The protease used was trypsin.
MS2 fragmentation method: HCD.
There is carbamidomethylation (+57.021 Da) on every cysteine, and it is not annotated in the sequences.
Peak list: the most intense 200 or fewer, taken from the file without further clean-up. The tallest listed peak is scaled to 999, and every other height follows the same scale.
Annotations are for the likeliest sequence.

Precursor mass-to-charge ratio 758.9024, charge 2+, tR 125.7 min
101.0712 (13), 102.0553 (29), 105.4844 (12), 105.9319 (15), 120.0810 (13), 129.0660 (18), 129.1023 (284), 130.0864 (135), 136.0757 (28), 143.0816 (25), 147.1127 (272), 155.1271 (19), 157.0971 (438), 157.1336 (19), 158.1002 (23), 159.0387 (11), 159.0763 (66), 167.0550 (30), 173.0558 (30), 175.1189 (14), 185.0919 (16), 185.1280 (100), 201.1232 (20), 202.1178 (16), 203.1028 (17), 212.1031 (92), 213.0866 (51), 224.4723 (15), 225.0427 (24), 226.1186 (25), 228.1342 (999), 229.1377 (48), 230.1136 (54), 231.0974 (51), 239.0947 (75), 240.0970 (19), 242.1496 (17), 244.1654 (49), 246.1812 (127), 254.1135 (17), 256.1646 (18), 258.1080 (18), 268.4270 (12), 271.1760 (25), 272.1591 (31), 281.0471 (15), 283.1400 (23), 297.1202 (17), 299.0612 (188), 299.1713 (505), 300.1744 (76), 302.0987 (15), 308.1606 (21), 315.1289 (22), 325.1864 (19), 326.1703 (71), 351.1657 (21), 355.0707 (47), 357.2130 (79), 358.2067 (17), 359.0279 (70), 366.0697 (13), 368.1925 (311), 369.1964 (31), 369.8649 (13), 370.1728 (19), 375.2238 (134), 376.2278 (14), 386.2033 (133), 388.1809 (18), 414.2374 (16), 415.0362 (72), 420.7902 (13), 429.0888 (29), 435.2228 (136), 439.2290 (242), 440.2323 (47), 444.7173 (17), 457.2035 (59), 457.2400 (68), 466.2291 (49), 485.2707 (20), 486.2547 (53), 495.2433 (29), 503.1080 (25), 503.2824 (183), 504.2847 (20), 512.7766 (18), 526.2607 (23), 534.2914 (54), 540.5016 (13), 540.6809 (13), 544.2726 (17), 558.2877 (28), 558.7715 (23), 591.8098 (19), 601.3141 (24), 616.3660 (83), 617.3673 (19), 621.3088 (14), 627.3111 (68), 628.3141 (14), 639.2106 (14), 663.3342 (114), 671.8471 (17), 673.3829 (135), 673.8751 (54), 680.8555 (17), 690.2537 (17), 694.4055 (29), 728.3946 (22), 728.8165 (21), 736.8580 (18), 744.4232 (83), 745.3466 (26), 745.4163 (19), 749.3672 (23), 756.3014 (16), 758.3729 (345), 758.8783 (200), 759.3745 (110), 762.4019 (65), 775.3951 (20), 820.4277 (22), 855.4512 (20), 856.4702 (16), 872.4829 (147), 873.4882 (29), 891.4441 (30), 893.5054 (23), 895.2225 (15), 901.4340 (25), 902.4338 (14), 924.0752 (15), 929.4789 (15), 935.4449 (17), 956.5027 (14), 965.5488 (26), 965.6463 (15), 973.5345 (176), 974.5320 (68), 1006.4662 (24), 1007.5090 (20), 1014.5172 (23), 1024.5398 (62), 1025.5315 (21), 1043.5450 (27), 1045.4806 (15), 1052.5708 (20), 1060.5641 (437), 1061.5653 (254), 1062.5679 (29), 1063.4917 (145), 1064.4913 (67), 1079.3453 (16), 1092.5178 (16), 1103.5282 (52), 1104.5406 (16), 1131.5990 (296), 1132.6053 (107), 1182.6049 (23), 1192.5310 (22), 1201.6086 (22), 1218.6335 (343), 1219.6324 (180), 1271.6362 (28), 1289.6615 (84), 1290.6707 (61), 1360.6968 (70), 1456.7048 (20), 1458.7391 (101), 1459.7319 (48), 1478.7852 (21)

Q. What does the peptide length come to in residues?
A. Residues: 14.

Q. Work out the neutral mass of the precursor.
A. Neutral mass: 1515.790 Da; formula: (m/z − 1.00728) × 2.

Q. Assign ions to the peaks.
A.
147.1127,y1 +K
246.1812,y2 +V
375.2238,y3 +E
503.2824,y4 +Q
616.3660,y5 +L
744.4232,y6 +Q
872.4829,y7 +Q
973.5345,y8 +T
1060.5641,y9 +S
1131.5990,y10 +A
1218.6335,y11 +S
1289.6615,y12 +A
1360.6968,y13 +A
680.8555,y13++
157.0971,b1 +[Carbamyl]-L
228.1342,b2 +A
299.1713,b3 +A
386.2033,b4 +S
457.2400,b5 +A
544.2726,b6 +S
901.4340,b9 +TQQ
1014.5172,b10 +L
130.0864,y1-NH3
357.2130,y3-H2O
485.2707,y4-H2O
486.2547,y4-NH3
855.4512,y7-NH3
956.5027,y8-NH3
1043.5450,y9-NH3
1201.6086,y11-NH3
671.8471,y13-H2O++
368.1925,b4-H2O
439.2290,b5-H2O
526.2607,b6-H2O
627.3111,b7-H2O
129.1023,a1
271.1760,a3
358.2067,a4
143.0816,AA internal
159.0763,AS internal
202.1178,TQ-CO internal
212.1031,TQ-H2O internal
230.1136,TQ internal
240.0970,QE-H2O internal
242.1496,QL internal
258.1080,QE internal
388.1809,ASTQ internal
101.0712,immonium Q
102.0553,immonium E
158.1002,b1 13C
229.1377,b2 13C
300.1744,b3 13C
369.1964,b4-H2O 13C
376.2278,y3 13C
440.2323,b5-H2O 13C
504.2847,y4 13C
617.3673,y5 13C
628.3141,b7-H2O 13C
873.4882,y7 13C
902.4338,b9 13C
974.5320,y8 13C
1061.5653,y9 13C
1062.5679,y9 13C2
1132.6053,y10 13C
1219.6324,y11 13C
1290.6707,y12 13C

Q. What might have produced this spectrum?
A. [Carbamyl]-LAASASTQQLQEVK
Probability correct: 0.99
Other candidates: none

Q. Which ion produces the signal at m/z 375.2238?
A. Identity of m/z 375.2238: y3 - the last 3 residues (EVK), charge 1+.

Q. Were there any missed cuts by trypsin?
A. None present.

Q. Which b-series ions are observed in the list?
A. b1, b2, b3, b4, b5, b6, b9 and b10.